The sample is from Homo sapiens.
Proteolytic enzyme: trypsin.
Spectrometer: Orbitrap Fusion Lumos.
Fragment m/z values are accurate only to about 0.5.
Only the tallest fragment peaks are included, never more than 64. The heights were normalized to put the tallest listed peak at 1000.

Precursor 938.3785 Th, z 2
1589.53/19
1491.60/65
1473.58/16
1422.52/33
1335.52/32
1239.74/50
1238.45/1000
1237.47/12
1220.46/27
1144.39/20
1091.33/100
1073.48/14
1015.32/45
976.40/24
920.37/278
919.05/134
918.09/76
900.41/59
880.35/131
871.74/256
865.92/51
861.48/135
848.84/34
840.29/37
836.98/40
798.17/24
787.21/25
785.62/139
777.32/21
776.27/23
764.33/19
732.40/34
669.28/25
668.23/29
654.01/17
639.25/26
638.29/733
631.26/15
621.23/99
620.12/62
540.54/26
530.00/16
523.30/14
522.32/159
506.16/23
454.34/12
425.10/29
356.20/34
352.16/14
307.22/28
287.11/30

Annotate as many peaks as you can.
287.11	y3
638.29	y6
785.62	y7
900.41	y8
1015.32	y9
631.26	b4
732.40	b5
861.48	b6
976.40	b7
1091.33	b8
1238.45	b9
1335.52	b10
1422.52	b11
1589.53	b12
356.20	y4-H3PO4
620.12	y6-H2O
621.23	y6-NH3
1073.48	b8-H2O
1220.46	b9-H2O
1491.60	b12-H3PO4
639.25	y6 isotope

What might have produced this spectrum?
[TMT6plex]-EGNTTEDDFPSS[Phospho]PGN - firm, 98%

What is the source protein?
Pre-mRNA-splicing regulator WTAP (WTAP, Q15007), residues 295 to 309.

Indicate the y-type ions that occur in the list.
y3, y6, y7, y8 and y9.